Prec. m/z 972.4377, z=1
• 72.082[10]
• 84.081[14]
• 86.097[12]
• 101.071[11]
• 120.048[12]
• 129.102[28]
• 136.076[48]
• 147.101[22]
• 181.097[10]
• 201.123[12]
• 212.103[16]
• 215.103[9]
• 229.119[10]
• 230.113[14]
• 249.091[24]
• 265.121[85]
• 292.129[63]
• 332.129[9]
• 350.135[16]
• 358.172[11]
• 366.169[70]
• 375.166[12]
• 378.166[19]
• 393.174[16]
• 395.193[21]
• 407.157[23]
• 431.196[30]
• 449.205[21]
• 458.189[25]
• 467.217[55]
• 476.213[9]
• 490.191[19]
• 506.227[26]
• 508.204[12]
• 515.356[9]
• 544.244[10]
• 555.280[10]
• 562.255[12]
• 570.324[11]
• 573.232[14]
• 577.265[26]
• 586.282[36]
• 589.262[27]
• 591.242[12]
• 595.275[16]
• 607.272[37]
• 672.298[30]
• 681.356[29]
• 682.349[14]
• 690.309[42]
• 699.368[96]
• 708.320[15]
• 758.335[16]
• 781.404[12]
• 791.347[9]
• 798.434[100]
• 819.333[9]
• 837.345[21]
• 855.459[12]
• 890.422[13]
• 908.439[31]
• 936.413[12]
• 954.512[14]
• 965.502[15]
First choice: VDYQTTM(ox)V (99%)
Mods: oxidation on M7 | Calculated monoisotopic mass: 971.4270 Da | Cleavages seen: 5 of 7 | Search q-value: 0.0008 | Source protein: Talin-1 (TLN1, Q9Y490) | Protein positions: 1851-1858 | Residues the ladder does not order: V1-D2, M7-V8
Ion assignments: 265.121 y2 +M(ox)V | 366.169 y3 +T | 467.217 y4 +T | 595.275 y5 +Q | 758.335 y6 +Y | 215.103 b2 +VD | 378.166 b3 +Y | 506.227 b4 +Q | 607.272 b5 +T | 708.320 b6 +T | 201.123 y2-CH4SO | 449.205 y4-H2O | 577.265 y5-H2O | 589.262 b5-H2O | 690.309 b6-H2O | 837.345 b7-H2O | 908.439 p-CH4SO | 375.166 internal YQT-H2O | 393.174 internal YQT | 407.157 internal DYQ | 508.204 internal DYQT | 72.082 immonium V | 101.071 immonium Q | 136.076 immonium Y

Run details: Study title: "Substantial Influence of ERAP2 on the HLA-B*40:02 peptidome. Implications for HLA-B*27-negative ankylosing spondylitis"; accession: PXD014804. Derived from Homo sapiens. The sample: strain: HMy2.C1R transfected with HLA-B*40:02; material: B lymphoblastoid cells; extract: HLA class I-bound peptides (W6/32 immunoaffinity, acid elution). Protease treatment was omitted before the peptides were measured. The peptide ions were fragmented by HCD; the mass spectrometer was Q Exactive.